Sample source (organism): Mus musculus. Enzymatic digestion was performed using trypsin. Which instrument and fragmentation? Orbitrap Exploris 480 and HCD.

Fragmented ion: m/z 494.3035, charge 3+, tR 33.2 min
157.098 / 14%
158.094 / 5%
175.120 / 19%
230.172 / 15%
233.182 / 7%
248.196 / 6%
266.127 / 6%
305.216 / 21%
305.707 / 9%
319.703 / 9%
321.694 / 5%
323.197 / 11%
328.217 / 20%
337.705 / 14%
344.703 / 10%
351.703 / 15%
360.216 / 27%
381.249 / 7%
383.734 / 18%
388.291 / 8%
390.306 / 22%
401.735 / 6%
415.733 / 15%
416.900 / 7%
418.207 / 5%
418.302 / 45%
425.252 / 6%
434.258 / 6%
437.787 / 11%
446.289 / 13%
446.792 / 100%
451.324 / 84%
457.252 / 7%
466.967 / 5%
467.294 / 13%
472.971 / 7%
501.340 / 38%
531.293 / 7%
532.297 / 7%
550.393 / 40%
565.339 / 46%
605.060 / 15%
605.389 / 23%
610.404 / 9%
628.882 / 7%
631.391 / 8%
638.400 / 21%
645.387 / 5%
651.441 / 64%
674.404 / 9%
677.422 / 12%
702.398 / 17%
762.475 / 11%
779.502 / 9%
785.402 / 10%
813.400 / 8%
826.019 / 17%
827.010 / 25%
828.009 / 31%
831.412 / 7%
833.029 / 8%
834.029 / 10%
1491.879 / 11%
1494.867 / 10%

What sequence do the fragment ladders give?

The precursor at m/z 494.3035, charge 3+, has a neutral mass of 1479.889 Da.

The y-ion series, read from the C-terminus, with a start of 19.018 (water plus a proton):
y1 451.324: +432.306 = K(+304.21)
y2 550.393: +99.069 = V
y3 651.441: +101.048 = T
y4 779.502: +128.061 = Q
Whole peptide (MH+) minus the last y ion: 701.39 = a gap of unknown composition

b series (read from the N-terminus; start 1.007, a proton):
b1 418.302: +417.295 = L/I with the terminal +304.21
b2 565.339: +147.037 = M(+15.99)
b3 702.398: +137.059 = H

For the matched peptide, [+304.2071]-IM[+15.9949]HQTVK[+304.2071], the calculated mass is 1479.873 Da. The steps do not tell L from I, so the letters chosen there are not shown by the ladders.

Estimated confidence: 0.99
Identified fragments: 305.22 -> tag ion | 351.70 -> b3++ | 381.25 -> y4-H2O++ | 390.31 -> a1 | 415.73 -> b4++ | 418.30 -> b1 | 451.32 -> y1 | 457.25 -> b5-H2O++ | 472.97 -> precursor-CH4SO+++ | 501.34 -> b2-CH4SO | 550.39 -> y2 | 565.34 -> b2 | 638.40 -> b3-CH4SO | 651.44 -> y3 | 674.40 -> a3 | 702.40 -> b3 | 762.48 -> y4-NH3 | 779.50 -> y4